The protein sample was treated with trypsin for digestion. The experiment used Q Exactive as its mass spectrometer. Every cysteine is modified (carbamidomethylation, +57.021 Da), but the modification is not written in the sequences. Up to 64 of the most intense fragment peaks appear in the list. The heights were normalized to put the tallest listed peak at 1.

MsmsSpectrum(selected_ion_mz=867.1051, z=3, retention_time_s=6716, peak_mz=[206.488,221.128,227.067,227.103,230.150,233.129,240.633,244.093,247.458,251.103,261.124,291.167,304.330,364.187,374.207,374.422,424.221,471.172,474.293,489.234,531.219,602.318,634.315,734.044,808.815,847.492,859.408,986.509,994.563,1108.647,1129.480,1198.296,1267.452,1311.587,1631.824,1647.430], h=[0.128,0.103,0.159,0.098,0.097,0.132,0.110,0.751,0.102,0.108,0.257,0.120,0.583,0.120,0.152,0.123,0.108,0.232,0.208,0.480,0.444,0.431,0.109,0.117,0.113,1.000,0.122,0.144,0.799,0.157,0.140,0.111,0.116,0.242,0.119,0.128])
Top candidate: DQWTKPEEDISYLFPYIDLVK
ID confidence: 0.90
Mods: none; Error: +1.6 ppm; Cleavages seen: 6 of 20; Neutral mass: 2598.293 Da
Labelled peaks: 227.067 (b2-NH3), 227.103 (int(PE)), 230.150 (int(TK)), 233.129 (int(PY-CO)), 244.093 (b2), 251.103 (int(SY)), 261.124 (int(PY)), 364.187 (int(ISY)), 374.207 (int(PYI)), 424.221 (int(YLF)), 471.172 (int(PEED)), 474.293 (y4), 489.234 (int(PYID)), 531.219 (b4), 602.318 (int(PYIDL)), 847.492 (y7), 994.563 (y8), 1129.480 (b9), 1311.587 (b11-H2O)